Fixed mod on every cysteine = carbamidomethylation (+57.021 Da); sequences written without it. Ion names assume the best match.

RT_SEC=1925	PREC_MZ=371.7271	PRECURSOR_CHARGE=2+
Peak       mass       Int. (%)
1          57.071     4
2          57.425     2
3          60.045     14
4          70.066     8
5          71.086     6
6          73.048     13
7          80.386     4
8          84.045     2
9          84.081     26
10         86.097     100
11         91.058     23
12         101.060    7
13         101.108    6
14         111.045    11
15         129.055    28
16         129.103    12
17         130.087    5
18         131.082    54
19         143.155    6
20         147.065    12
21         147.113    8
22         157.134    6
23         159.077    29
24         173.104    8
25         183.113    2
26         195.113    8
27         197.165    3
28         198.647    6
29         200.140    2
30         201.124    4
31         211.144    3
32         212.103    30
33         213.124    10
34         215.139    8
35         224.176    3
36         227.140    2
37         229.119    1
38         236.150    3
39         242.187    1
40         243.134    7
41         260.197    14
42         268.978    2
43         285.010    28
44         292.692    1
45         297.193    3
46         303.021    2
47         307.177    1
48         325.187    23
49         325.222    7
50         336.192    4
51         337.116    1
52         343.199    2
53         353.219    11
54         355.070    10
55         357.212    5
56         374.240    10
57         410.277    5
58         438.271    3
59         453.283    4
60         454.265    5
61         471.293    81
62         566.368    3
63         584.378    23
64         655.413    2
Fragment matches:
147.11 y(1)
260.20 y(2)
374.24 y(3)
471.29 y(4)
236.15 y(4)++
584.38 y(5)
292.69 y(5)++
655.41 y(6)
159.08 b(2)
129.10 y(1)-H2O
130.09 y(1)-NH3
242.19 y(2)-H2O
357.21 y(3)-NH3
453.28 y(4)-H2O
454.27 y(4)-NH3
60.05 a(1)
131.08 a(2)
211.14 int. LP
212.10 int. PN
325.19 int. LPN
438.27 int. LPNL
70.07 P immonium
84.08 K-NH3 immonium
86.10 L/I immonium
101.11 K immonium
Proposed peptide: SALPNLK (confidence 0.99)
Explained intensity: 64% | Bond coverage: 6 of 6 | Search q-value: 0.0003 | Neutral mass: 741.440 Da | Residues whose order the peaks leave open: none

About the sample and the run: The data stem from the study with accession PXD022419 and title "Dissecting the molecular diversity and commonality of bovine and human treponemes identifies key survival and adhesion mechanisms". Proteolysis was carried out with trypsin. The data come from Q Exactive.